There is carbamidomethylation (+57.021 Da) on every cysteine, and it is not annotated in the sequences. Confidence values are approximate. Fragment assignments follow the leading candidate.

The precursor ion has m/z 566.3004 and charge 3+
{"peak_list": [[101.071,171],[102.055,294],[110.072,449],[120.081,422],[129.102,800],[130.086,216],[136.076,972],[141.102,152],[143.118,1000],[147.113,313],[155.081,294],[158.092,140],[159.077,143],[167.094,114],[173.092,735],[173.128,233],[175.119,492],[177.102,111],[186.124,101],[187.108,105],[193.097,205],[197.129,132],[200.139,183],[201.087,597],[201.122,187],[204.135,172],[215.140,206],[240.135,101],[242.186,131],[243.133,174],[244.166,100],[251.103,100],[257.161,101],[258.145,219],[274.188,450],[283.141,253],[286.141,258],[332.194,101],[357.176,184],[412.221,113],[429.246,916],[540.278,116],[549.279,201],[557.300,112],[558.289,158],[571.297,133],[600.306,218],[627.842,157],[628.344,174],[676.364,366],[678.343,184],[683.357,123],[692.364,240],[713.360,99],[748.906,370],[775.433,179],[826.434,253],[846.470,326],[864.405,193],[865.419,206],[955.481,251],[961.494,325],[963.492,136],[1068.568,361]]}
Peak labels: 147.113 -> y(1); 332.194 -> y(3); 429.246 -> y(4); 558.289 -> y(5); 571.297 -> y(10)^2; 627.842 -> y(11)^2; 692.364 -> y(12)^2; 748.906 -> y(13)^2; 201.087 -> b(2); 955.481 -> b(8); 683.357 -> b(12)^2; 129.102 -> y(1)-H2O; 130.086 -> y(1)-NH3; 257.161 -> y(2)-H2O; 258.145 -> y(2)-NH3; 412.221 -> y(4)-NH3; 540.278 -> y(5)-H2O; 173.092 -> a(2); 283.141 -> internal PGQ; 101.071 -> immonium Q; 102.055 -> immonium E; 628.344 -> y(11)^2 13C
Best hit: AELEIQRDALEPGQK
Chance of being right: 99%
Not ruled out: none
Modified residues: none
Elemental formula: C72H121N21O26
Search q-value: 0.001
Protein's organism: Equus caballus
Residues whose order the peaks leave open: A1-E2, Q6-D8, A9-L10, G13-Q14

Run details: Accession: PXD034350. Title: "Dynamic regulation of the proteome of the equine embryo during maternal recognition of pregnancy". The specimen is from Equus caballus. The study examines how the proteome and transcriptome of the equine embryo change during maternal recognition of pregnancy. Embryos were collected by uterine flushing from mares on days 10 to 13 after ovulation, and proteins were compared mainly between small (≤5 mm) and large (≥7 mm) embryos. Embryo samples concentrated on 10K Amicon filters, short SDS-PAGE, in-gel reduction, alkylation, LysC and trypsin digestion; nano-LC on a 50 cm C18 EasySpray column coupled to a Q Exactive HF-X, data-dependent acquisition, MaxQuant analysis. Recorded for this sample: material: embryo (conceptus). Digestion enzyme: trypsin. Fragmentation type: HCD.